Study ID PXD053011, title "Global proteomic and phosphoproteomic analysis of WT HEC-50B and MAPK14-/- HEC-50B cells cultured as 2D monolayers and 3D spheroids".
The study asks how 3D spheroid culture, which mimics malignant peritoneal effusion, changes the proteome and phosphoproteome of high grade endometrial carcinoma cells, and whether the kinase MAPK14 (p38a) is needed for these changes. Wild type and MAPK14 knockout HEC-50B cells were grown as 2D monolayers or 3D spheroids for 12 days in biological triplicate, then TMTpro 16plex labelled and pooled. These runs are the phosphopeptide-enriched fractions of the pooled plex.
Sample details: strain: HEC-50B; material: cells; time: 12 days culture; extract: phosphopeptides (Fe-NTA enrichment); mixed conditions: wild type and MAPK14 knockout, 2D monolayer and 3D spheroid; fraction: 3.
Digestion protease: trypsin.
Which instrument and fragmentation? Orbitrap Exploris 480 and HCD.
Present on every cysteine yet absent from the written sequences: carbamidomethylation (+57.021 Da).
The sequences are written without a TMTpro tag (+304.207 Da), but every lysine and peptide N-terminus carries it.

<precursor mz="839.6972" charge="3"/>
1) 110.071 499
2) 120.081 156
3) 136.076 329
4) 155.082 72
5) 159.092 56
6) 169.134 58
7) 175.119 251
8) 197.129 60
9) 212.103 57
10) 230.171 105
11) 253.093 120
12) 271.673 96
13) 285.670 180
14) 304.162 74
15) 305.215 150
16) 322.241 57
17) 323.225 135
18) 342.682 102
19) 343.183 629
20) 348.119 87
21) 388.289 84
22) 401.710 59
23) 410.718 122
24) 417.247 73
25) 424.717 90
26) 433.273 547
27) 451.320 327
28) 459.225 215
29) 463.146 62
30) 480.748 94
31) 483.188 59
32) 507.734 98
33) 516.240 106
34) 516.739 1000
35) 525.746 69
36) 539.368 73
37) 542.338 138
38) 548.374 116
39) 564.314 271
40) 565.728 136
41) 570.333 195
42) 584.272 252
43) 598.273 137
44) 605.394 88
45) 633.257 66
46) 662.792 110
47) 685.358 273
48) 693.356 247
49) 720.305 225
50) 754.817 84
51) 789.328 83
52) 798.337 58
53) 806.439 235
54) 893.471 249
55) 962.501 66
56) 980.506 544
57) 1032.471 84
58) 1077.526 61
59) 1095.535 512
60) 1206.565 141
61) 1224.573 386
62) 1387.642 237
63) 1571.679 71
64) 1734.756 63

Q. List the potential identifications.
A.
* QHDYS(+79.97)DYEDSSLEFLER	0.99

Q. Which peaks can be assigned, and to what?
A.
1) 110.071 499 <imm(H)>
2) 120.081 156 <imm(F)>
3) 136.076 329 <imm(Y)>
4) 155.082 72 <?>
5) 159.092 56 <?>
6) 169.134 58 <?>
7) 175.119 251 <y1+>
8) 197.129 60 <?>
9) 212.103 57 <?>
10) 230.171 105 <?>
11) 253.093 120 <internal HD>
12) 271.673 96 <?>
13) 285.670 180 <b2++>
14) 304.162 74 <y2+>
15) 305.215 150 <intact tag>
16) 322.241 57 <?>
17) 323.225 135 <?>
18) 342.682 102 <?>
19) 343.183 629 <b3++>
20) 348.119 87 <?>
21) 388.289 84 <?>
22) 401.710 59 <?>
23) 410.718 122 <?>
24) 417.247 73 <y3+>
25) 424.717 90 <b4++>
26) 433.273 547 <b1+>
27) 451.320 327 <?>
28) 459.225 215 <b5-H3PO4++>
29) 463.146 62 <?>
30) 480.748 94 <?>
31) 483.188 59 <?>
32) 507.734 98 <?>
33) 516.240 106 <?>
34) 516.739 1000 <b6-H3PO4++>
35) 525.746 69 <?>
36) 539.368 73 <?>
37) 542.338 138 <a2+>
38) 548.374 116 <?>
39) 564.314 271 <y4+>
40) 565.728 136 <b6++>
41) 570.333 195 <b2+>
42) 584.272 252 <?>
43) 598.273 137 <b7-H3PO4++>
44) 605.394 88 <?>
45) 633.257 66 <?>
46) 662.792 110 <b8-H3PO4++>
47) 685.358 273 <b3+>
48) 693.356 247 <y5+>
49) 720.305 225 <b9-H3PO4++>
50) 754.817 84 <?>
51) 789.328 83 <?>
52) 798.337 58 <?>
53) 806.439 235 <y6+>
54) 893.471 249 <y7+>
55) 962.501 66 <y8-H2O+>
56) 980.506 544 <y8+>
57) 1032.471 84 <b6-H3PO4+>
58) 1077.526 61 <y9-H2O+>
59) 1095.535 512 <y9+>
60) 1206.565 141 <y10-H2O+>
61) 1224.573 386 <y10+>
62) 1387.642 237 <y11+>
63) 1571.679 71 <y13-H3PO4+>
64) 1734.756 63 <y14-H3PO4+>

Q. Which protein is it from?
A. PHD finger protein 20-like protein 1 (PHF20L1, A8MW92), residues 580 to 596.